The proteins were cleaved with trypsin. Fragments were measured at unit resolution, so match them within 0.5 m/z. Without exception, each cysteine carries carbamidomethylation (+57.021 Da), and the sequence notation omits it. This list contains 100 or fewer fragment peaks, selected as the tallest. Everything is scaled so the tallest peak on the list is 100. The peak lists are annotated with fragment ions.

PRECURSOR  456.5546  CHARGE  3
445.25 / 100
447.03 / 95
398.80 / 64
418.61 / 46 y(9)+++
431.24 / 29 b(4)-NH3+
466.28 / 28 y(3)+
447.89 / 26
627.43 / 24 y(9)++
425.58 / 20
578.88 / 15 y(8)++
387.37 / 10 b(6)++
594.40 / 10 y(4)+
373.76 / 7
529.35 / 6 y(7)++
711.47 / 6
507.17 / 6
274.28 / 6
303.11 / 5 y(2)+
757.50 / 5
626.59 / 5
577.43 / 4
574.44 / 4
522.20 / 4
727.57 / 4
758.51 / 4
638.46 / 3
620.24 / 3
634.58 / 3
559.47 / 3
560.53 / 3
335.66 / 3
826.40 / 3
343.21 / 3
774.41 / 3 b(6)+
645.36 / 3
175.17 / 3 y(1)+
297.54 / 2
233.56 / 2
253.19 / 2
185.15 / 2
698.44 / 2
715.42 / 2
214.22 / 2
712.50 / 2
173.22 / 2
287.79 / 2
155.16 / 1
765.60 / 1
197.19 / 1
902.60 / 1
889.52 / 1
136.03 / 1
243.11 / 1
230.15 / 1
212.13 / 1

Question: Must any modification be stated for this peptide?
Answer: Negative.

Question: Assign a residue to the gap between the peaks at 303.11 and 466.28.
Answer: Measured gap 163.17 versus residue mass 163.06: a match to tyrosine (Y).

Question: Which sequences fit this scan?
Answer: NPVHYYQYQR (confident, 99%)

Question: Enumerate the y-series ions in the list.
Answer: y1, y2, y3, y4, y7, y8 and y9.

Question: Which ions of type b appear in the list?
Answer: b6.

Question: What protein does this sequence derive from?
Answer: Peptide methionine sulfoxide reductase MsrA 2 (msrA2, P65445), residues 151 to 160.